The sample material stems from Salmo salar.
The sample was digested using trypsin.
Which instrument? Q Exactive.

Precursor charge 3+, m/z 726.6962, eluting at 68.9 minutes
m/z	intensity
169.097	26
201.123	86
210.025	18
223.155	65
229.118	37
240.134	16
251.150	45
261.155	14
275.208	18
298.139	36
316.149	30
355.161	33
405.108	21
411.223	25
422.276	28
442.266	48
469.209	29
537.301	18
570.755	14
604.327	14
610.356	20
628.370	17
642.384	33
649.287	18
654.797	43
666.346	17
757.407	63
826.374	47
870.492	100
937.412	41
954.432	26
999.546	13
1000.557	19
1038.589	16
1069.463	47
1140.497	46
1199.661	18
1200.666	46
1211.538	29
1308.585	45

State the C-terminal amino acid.
K (lysine).

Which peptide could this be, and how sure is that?
DLSLKAELPAADQC[Carbamidomethyl]EDFKK - 99%

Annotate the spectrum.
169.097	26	int. PA
201.123	86	a2
210.025	18	n/a
223.155	65	n/a
229.118	37	b2
240.134	16	int. PAA
251.150	45	n/a
261.155	14	n/a
275.208	18	y2
298.139	36	b3-H2O
316.149	30	b3
355.161	33	int. PAAD
405.108	21	int. C[Carbamidomethyl]ED
411.223	25	b4-H2O
422.276	28	y3
442.266	48	int. LKAE
469.209	29	y7-NH3++
537.301	18	y4
570.755	14	y9++
604.327	14	n/a
610.356	20	b6-H2O
628.370	17	b6
642.384	33	n/a
649.287	18	n/a
654.797	43	y11++
666.346	17	y5
757.407	63	b7
826.374	47	y6
870.492	100	b8
937.412	41	y7-NH3
954.432	26	y7
999.546	13	n/a
1000.557	19	n/a
1038.589	16	b10
1069.463	47	y8
1140.497	46	y9
1199.661	18	n/a
1200.666	46	n/a
1211.538	29	y10
1308.585	45	y11

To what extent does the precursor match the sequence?
From the calculated m/z, 726.6964, an error of -0.3 ppm follows.

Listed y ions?
y2, y3, y4, y5, y6, y7, y8, y9, y10 and y11.

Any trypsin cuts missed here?
No cut occurred after K5 and K18, so the count is 2.

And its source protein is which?
Albumin 1 (alb1, P21848), residues 129 to 147; it is shared, with other genes numbering 1.